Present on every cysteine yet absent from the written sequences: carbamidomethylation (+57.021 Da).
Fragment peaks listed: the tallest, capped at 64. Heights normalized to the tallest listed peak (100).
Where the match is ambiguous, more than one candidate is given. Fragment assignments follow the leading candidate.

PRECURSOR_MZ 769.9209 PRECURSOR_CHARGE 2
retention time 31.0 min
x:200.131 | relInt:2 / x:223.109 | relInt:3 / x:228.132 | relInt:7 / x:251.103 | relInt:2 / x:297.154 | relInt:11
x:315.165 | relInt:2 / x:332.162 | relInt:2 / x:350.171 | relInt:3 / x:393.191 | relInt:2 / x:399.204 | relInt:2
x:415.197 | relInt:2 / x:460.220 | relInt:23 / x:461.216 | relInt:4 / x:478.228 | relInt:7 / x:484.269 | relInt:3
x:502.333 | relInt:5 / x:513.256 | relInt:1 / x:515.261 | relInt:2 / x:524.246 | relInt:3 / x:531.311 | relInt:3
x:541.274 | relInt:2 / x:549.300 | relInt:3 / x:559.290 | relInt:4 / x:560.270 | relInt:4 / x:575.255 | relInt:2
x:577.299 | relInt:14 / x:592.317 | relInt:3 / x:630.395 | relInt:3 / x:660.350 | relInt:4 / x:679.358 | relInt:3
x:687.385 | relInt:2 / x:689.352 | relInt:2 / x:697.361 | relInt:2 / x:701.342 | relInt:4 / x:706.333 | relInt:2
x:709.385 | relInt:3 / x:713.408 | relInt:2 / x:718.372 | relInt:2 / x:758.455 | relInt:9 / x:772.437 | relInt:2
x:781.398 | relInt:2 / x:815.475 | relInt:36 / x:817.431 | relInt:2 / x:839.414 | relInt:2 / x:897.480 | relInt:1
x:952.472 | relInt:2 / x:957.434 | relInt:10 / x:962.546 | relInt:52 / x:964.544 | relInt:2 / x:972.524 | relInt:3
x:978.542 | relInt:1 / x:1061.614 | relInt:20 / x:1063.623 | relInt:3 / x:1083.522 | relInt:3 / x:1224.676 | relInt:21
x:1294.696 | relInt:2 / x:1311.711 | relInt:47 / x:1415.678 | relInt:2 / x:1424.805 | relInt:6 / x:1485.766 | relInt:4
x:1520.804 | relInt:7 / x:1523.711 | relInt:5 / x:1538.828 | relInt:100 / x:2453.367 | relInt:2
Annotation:
mz,ion
223.109,internal SY-CO
228.132,b2
251.103,internal SY
297.154,b3-H2O
315.165,b3
332.162,internal SYV-H2O
350.171,internal SYV
460.220,b4-H2O
478.228,b4
502.333,y4
531.311,y10^2+
559.290,b5-H2O
560.270,b5-NH3
577.299,b5
630.395,y5
758.455,y7
781.398,b7
815.475,y8
962.546,y9
1061.614,y10
1224.676,y11
1311.711,y12
1424.805,y13
1538.828,precursor
Putative IDs:
1. NISYVFGGAQNLKK [0.99]
Explained intensity: 78%
Backbone bonds with an ion: 9 of 13
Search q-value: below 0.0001
Protein: Polysaccharide biosynthesis protein (Fjoh_0345, A5FN40)
Organism: Flavobacterium johnsoniae
Residues whose order the peaks leave open: G8-A9, N11-K14

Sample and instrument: Sampled organism(s): Flavobacterium johnsoniae. The sample was digested using trypsin. The peptides were measured on timsTOF Pro.